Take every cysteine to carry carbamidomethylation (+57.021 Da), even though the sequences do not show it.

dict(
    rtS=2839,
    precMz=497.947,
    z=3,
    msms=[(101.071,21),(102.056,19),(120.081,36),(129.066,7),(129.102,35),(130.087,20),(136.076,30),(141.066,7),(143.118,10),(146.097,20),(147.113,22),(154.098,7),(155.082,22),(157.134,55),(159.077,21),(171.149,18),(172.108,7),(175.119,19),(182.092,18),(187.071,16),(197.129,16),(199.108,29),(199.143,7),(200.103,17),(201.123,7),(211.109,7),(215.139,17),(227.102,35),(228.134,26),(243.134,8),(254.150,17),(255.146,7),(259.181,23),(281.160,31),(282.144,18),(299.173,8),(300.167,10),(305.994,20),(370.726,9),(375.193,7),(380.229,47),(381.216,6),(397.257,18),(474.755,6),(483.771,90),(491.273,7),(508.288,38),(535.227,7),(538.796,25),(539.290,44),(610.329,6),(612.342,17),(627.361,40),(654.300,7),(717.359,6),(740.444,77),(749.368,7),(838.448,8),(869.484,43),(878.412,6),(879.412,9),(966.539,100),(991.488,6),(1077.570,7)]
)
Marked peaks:
- 147.113: y1+ +K
- 627.361: y5+
- 740.444: y6+ +I
- 370.726: y6++
- 869.484: y7+ +E
- 966.539: y8+ +P
- 483.771: y8++
- 200.103: b2+ +QA
- 299.173: b3+ +V
- 129.102: y1-H2O+
- 130.087: y1-NH3+
- 610.329: y5-NH3+
- 1077.570: y9-NH3+
- 538.796: y9-H2O++
- 539.290: y9-NH3++
- 182.092: b2-H2O+
- 281.160: b3-H2O+
- 282.144: b3-NH3+
- 380.229: b4-H2O+
- 381.216: b4-NH3+
- 508.288: b5-H2O+
- 101.071: a1+
- 172.108: a2+
- 171.149: internal-VV-CO
- 199.108: internal-PE-CO
- 199.143: internal-VV
- 211.109: internal-ID(-18.01)
- 215.139: internal-EI-CO
- 227.102: internal-PE
- 228.134: internal-VQ
- 243.134: internal-EI
- 102.056: imm(E)
Sequence: QAVVQPEID(-18.01)NIRK - very likely
Mods: dehydration on D9; Calculated mass: 1490.8205 Da; Explained intensity: 66%; Backbone bonds with an ion: 7 of 12; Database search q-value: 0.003; From protein: Glutamate synthase (aspB1, Q18C58); Residues: 190-202; Observed mass: 1490.819 Da; Residues the ladder does not order: Q1-A2, V4-Q5, D9-R12

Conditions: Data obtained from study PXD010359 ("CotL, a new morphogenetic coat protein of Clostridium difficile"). Source species: Clostridioides difficile 630. The sample: strain: 630; material: spores; extract: total spore proteins, urea 8 M. Digest: trypsin. Fragmentation: HCD; instrument: Q Exactive HF.